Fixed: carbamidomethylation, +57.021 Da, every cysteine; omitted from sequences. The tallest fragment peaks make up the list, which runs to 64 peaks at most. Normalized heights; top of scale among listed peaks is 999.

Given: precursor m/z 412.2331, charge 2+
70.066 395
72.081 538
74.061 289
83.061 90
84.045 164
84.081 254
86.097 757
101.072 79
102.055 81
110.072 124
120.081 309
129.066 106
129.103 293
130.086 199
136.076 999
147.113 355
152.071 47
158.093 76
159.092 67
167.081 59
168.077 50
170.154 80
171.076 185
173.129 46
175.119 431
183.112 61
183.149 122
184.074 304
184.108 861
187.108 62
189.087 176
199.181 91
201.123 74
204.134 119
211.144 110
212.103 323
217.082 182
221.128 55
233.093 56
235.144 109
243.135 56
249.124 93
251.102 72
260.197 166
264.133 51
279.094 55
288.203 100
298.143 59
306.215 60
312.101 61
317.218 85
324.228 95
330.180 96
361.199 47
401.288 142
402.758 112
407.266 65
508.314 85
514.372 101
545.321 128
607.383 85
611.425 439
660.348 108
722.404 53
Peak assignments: {"147.113": "y1", "260.197": "y2", "407.266": "y3", "508.314": "y4", "607.383": "y5", "722.404": "y6", "217.082": "b2", "129.103": "y1-H2O", "130.086": "y1-NH3", "298.143": "b3-H2O", "74.061": "a1", "189.087": "a2", "72.081": "imm V", "84.081": "imm K-NH3", "86.097": "imm L/I", "120.081": "imm F"}
Candidate: TDVTFLK
Confidence: 99%
Other possibilities: none close
Error: +3.6 ppm
Matched intensity: 35%
Bond coverage: 6 of 6
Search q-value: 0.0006
Protein: FTH domain-containing protein (CELE_F16H6.10, G5ECG9)
Precursor neutral mass: 822.452 Da

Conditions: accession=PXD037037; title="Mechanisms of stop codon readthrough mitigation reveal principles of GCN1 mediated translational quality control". Organisms in this study: Caenorhabditis elegans and Homo sapiens. Peptides were generated by digestion with trypsin. Measured on Q Exactive HF (HCD).